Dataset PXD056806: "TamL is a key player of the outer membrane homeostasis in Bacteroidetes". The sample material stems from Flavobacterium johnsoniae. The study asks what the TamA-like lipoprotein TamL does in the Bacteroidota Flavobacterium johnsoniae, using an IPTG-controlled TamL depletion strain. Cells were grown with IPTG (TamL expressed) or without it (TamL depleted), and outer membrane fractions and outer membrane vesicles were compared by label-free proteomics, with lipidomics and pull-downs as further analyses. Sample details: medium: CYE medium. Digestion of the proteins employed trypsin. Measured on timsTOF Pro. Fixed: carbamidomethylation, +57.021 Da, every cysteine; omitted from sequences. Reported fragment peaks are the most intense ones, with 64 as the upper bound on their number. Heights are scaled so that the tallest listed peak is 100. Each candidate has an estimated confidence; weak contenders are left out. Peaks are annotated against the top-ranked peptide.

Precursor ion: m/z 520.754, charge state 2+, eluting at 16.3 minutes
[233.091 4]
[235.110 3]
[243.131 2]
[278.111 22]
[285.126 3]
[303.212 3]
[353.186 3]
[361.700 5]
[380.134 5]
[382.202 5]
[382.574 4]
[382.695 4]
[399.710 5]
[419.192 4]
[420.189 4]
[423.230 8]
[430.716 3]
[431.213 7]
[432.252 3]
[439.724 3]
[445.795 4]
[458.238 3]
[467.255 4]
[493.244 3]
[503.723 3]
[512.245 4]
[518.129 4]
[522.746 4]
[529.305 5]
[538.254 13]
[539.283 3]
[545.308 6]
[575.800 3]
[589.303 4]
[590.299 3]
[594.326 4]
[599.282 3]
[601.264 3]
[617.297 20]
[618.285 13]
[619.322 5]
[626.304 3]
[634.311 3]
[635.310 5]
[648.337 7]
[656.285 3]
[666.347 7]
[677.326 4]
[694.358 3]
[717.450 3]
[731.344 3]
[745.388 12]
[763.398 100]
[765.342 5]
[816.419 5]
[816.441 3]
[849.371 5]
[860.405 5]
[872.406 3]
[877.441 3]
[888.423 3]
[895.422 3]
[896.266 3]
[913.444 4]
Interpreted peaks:
m/z 763.40: y6
m/z 278.11: b2
m/z 538.25: y4
m/z 618.29: b5
m/z 745.39: y6-H2O
m/z 423.23: y3
m/z 666.35: y5
m/z 648.34: y5-H2O
m/z 860.41: y7-NH3
m/z 765.34: b6
m/z 382.20: y6++
m/z 512.25: p-NH3++
m/z 877.44: y7
m/z 430.72: y7-NH3++
m/z 601.26: b5-NH3
m/z 243.13: b4-H2O++
Shortlist:
1. YNPKDFEK (0.99)
Elemental formula: C48H69N11O15
Monoisotopic mass: 1039.4975 Da
Bonds covered: 6 of 7
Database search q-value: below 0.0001
From protein: DUF4861 domain-containing protein (Fjoh_3122, A5FF84)
Organism: Flavobacterium johnsoniae
Observed mass: 1039.493 Da
Order not shown by the fragments: E7-K8